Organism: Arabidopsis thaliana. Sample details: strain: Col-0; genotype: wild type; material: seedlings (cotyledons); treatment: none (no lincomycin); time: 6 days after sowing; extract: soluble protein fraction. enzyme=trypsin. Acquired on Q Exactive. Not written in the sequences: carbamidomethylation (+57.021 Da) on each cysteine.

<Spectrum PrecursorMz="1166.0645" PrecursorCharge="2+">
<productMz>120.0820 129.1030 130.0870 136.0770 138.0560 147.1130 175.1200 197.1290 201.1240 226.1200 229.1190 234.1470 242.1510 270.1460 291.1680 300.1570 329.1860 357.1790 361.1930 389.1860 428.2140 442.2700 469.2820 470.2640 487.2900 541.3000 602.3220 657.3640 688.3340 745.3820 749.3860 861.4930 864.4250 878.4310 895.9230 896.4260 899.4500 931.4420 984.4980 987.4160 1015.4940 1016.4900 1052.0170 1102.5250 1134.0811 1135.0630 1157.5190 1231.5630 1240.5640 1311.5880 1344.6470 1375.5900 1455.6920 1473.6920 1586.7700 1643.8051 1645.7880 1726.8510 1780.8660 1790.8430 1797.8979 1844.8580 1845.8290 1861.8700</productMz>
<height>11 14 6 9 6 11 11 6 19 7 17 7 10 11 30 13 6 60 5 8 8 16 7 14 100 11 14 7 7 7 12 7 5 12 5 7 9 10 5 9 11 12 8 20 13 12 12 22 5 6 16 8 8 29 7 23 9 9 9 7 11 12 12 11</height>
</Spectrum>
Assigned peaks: 120.0820 -> immonium F; 129.1030 -> y1-H2O; 130.0870 -> y1-NH3; 147.1130 -> y1; 197.1290 -> internal PV; 201.1240 -> a2; 229.1190 -> b2; 234.1470 -> y2; 242.1510 -> internal IAG; 291.1680 -> y3; 300.1570 -> b3; 329.1860 -> a4; 357.1790 -> b4; 389.1860 -> internal GIAM(ox); 442.2700 -> a5; 469.2820 -> y5-H2O; 470.2640 -> b5; 487.2900 -> y5; 541.3000 -> b6; 602.3220 -> y6; 688.3340 -> b7; 749.3860 -> y7; 878.4310 -> y8; 895.9230 -> y16++; 896.4260 -> y16++ M+1; 931.4420 -> y17++; 984.4980 -> y19-CH4SO++; 1015.4940 -> y9; 1016.4900 -> y19++; 1052.0170 -> y20++; 1102.5250 -> y10; 1231.5630 -> y11; 1344.6470 -> y12; 1455.6920 -> y13-H2O; 1473.6920 -> y13; 1586.7700 -> y14; 1643.8051 -> y15; 1790.8430 -> y16; 1844.8580 -> b17; 1861.8700 -> y17
Possible sequences: {"DIAGIAM(ox)GIEIESHEFDPVGSK": 0.99}
Mods: oxidation on M7
Molecular formula: C101H159N25O36S
Share of listed intensity explained: 75%
Bond coverage: 19 of 21
Species: Arabidopsis thaliana